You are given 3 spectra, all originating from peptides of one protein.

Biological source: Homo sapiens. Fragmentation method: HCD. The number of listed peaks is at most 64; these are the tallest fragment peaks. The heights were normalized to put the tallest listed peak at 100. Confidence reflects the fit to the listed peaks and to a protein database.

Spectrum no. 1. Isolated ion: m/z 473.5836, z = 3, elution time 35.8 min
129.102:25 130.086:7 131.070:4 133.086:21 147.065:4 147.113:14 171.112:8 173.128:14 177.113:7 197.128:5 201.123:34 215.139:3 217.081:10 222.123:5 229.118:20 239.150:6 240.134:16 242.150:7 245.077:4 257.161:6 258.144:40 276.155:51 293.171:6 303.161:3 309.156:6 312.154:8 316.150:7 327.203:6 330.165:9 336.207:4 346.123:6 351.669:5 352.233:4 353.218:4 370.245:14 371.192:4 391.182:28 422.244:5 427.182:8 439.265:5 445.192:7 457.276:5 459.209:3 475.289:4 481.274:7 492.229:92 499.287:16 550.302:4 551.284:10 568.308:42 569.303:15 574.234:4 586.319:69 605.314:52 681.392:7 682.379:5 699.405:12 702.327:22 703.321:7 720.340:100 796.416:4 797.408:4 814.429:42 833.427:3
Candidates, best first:
#1 KQLESLDLTDEK (near certain)
Assigned peaks: y1-H2O at 129.102, y1-NH3 at 130.086, y1 at 147.113, internal-SL-CO at 173.128, b3-NH3++ at 177.113, internal-LT-H2O at 197.128, internal-SL at 201.123, internal-LT at 215.139, internal-ES at 217.081, internal-LD at 229.118, b2-H2O at 239.150, b2-NH3 at 240.134, internal-QL at 242.150, internal-DE at 245.077, b2 at 257.161, y2-H2O at 258.144, y2 at 276.155, y5++ at 303.161, internal-LES-H2O at 312.154, internal-SLD at 316.150, internal-LES at 330.165, internal-TDE at 346.123, y6-H2O++ at 351.669, b3-H2O at 352.233, b3-NH3 at 353.218, b3 at 370.245, internal-QLE at 371.192, y3 at 391.182, internal-ESLD at 445.192, internal-LTDE at 459.209, b4-H2O at 481.274, y4 at 492.229, b4 at 499.287, b5-H2O at 568.308, b5 at 586.319, y5 at 605.314, b6-H2O at 681.392, b6-NH3 at 682.379, b6 at 699.405, y6-H2O at 702.327, y6 at 720.340, b7-H2O at 796.416, b7-NH3 at 797.408, b7 at 814.429, y7 at 833.427

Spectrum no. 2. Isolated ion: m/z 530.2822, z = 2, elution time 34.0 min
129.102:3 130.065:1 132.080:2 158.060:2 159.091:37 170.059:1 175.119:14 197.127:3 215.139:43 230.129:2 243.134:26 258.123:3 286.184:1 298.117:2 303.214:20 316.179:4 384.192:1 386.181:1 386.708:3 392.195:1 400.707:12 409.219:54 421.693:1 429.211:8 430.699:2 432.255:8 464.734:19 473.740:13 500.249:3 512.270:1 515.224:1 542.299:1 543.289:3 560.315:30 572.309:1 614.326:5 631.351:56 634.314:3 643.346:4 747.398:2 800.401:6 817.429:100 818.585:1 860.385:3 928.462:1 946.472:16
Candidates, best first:
#1 LEWAQEKR (near certain)
Assigned peaks: Imm-W at 159.091, y1 at 175.119, a2 at 215.139, internal-WA-CO at 230.129, b2 at 243.134, internal-WA at 258.123, y2-NH3 at 286.184, y2 at 303.214, y5++ at 316.179, internal-WAQ at 386.181, y6-NH3++ at 400.707, y6++ at 409.219, b3 at 429.211, y3 at 432.255, y7-H2O++ at 464.734, y7++ at 473.740, b4 at 500.249, internal-EWAQ at 515.224, y4-H2O at 542.299, y4-NH3 at 543.289, y4 at 560.315, y5-NH3 at 614.326, y5 at 631.351, y6-NH3 at 800.401, y6 at 817.429, y7-H2O at 928.462, y7 at 946.472

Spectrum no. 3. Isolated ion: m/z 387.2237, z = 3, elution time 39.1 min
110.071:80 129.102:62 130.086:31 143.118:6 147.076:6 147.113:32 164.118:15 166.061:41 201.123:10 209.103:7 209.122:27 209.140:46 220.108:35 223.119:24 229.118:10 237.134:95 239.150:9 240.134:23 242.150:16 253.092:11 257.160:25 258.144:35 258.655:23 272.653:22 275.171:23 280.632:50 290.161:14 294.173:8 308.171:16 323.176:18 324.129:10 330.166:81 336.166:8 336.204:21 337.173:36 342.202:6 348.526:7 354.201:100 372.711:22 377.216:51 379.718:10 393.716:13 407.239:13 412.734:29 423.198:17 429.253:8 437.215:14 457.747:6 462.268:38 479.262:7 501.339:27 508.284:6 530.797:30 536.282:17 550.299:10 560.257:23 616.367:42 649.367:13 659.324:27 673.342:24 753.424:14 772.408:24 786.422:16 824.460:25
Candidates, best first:
#1 VHVAHDLIQK (near certain)
Assigned peaks: Imm-H at 110.071, y1-H2O at 129.102, y1-NH3 at 130.086, y1 at 147.113, internal-DL-CO at 201.123, internal-AH at 209.103, a2 at 209.140, internal-DL at 229.118, b2 at 237.134, internal-IQ at 242.150, internal-HD at 253.092, y2-H2O at 257.160, y2-NH3 at 258.144, b5++ at 272.653, y2 at 275.171, internal-HVA at 308.171, internal-AHD at 324.129, b6++ at 330.166, b3 at 336.204, internal-DLI at 342.202, y9+++ at 354.201, y6++ at 377.216, b4 at 407.239, y7++ at 412.734, internal-VAHD at 423.198, internal-AHDL at 437.215, y8++ at 462.268, internal-HDLI at 479.262, y4 at 501.339, y9++ at 530.797, y5 at 616.367, b6 at 659.324, y6 at 753.424, b7 at 772.408, y7 at 824.460

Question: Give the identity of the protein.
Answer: Protein FAM118B (FAM118B, Q9BPY3).

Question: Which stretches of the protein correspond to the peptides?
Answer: VHVAHDLIQK (101-110), KQLESLDLTDEK (177-188), LEWAQEKR (191-198).

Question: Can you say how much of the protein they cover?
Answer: A total of 30 of 351 residues (9%).